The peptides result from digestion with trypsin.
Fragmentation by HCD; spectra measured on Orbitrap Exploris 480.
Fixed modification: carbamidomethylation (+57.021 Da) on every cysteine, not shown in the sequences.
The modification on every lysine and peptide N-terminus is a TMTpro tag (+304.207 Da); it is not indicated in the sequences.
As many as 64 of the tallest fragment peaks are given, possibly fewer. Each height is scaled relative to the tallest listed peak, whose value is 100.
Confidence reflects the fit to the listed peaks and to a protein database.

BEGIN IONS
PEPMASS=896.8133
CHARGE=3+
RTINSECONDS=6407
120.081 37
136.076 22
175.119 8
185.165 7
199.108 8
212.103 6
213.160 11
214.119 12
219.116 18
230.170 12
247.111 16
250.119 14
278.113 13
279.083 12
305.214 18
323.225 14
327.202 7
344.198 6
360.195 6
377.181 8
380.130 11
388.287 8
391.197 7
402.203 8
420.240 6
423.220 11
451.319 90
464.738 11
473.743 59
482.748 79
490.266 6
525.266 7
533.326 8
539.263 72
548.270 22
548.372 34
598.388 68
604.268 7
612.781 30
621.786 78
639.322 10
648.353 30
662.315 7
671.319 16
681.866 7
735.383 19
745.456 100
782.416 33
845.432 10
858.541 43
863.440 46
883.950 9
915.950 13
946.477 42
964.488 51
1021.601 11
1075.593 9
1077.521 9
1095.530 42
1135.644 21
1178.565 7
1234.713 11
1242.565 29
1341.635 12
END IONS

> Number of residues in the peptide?
17 residues.

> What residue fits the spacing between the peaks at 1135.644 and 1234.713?
It works out to 99.069, which fits valine (V) (residue mass 99.068).

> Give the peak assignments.
ion	m/z
y3	745.456
y1	451.319
y2	598.388
b6	964.488
b5	863.440
y4	858.541
b7	1095.530
b6-H2O	946.477
immonium F	120.081
b3	648.353
b8	1242.565
immonium Y	136.076
y6	1135.644
b4	735.383
tag ion	305.214
M[Oxidation]V-CO internal	219.116
M[Oxidation]V internal	247.111
NY-CO internal	250.119
NY internal	278.113
VN internal	214.119
MM[Oxidation] internal	279.083
b9	1341.635
VL internal	213.160
y7	1234.713
y5	1021.601
TMM[Oxidation] internal	380.130
b5-H2O	845.432
b7-H2O	1077.521
b2	533.326
VNY internal	377.181
LVN internal	327.202
b8-CH4SO	1178.565
NYI internal	391.197
VL-CO internal	185.165
b1	420.240
LVNY internal	490.266
M[Oxidation]VL internal	360.195

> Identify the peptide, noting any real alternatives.
DLDSQTMM[Oxidation]VLVNYIFFK, 99%

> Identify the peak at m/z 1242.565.
Peak at m/z 1242.565, assigned b8: the first 8 residues (DLDSQTMM), charge 1+.

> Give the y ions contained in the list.
y1, y2, y3, y4, y5, y6 and y7.